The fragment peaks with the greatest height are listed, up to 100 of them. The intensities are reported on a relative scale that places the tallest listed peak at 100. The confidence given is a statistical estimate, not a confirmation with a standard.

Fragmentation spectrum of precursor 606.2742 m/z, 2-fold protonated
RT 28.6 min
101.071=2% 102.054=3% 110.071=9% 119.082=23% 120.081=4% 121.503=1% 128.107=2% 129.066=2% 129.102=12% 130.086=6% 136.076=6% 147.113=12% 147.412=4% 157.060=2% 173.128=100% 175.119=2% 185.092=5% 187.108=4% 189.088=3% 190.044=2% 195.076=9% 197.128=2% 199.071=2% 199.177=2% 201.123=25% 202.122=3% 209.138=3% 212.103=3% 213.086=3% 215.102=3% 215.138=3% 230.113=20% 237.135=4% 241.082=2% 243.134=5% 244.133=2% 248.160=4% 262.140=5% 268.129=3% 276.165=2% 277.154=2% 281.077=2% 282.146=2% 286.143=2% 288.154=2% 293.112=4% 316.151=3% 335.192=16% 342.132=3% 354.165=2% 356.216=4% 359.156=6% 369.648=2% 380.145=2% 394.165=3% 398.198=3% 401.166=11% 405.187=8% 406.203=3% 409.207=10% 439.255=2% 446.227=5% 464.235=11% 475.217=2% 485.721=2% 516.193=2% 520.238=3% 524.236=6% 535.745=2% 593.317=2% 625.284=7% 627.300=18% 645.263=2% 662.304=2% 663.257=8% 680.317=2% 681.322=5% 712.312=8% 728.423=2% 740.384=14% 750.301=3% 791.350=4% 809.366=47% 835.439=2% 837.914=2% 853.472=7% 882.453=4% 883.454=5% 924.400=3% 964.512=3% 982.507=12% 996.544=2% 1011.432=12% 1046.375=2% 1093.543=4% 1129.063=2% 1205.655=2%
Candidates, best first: {"SLSDPSTDFDK": 0.99}
Chemical formula: C51H78N12O22
Mass error: -1.2 ppm
Matched intensity: 49%
Bond coverage: 9 of 10
Precursor neutral mass: 1210.534 Da
Order not shown by the fragments: S1-L2
Assignments:
m/z 147.113: y1
m/z 262.140: y2
m/z 409.207: y3
m/z 524.236: y4
m/z 625.284: y5
m/z 712.312: y6
m/z 809.366: y7
m/z 405.187: y7^2
m/z 924.400: y8
m/z 1011.432: y9
m/z 201.123: b2
m/z 288.154: b3
m/z 129.102: y1-H2O
m/z 130.086: y1-NH3
m/z 244.133: y2-H2O
m/z 791.350: y7-H2O
m/z 173.128: a2
m/z 185.092: PS internal
m/z 189.088: ST internal
m/z 213.086: DP internal
m/z 316.151: LSD internal
m/z 401.166: DPST internal
m/z 663.257: PSTDFD internal
m/z 120.081: imm F

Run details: Sample details: run type: standard. Fragmentation | HCD. These are synthetic peptides, not a digest.